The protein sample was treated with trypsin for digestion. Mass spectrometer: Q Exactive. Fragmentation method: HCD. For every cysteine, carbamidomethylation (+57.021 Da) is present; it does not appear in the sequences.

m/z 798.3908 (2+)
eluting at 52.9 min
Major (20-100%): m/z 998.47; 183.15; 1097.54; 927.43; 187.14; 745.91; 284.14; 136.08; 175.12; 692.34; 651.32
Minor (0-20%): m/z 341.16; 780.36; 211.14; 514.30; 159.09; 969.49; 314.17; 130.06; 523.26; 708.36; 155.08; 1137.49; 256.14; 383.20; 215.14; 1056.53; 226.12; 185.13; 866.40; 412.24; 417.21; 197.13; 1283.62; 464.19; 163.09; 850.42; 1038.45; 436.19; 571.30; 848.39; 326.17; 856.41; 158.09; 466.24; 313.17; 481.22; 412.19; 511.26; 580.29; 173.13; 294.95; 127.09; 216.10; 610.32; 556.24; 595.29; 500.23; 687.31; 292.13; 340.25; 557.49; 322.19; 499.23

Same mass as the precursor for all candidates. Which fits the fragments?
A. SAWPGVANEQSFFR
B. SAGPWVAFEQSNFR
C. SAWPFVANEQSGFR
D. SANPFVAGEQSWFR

Choose B, SAGPWVAFEQSNFR. b and y ions with a match: 6 for A, 11 for B, 3 for C and 3 for D.

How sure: 0.99
Peak identities: y8+ = 998.47, y9+ = 1097.54, y7+ = 927.43, y1+ = 175.12, y5+ = 651.32, internal-GPW = 341.16, y6+ = 780.36, Imm-W = 159.09, y4+ = 523.26, internal-AGP = 226.12, y10+ = 1283.62, y1-NH3+ = 158.09, b5-H2O+ = 481.22, b6-H2O+ = 580.29, b3+ = 216.10, y2+ = 322.19, b5+ = 499.23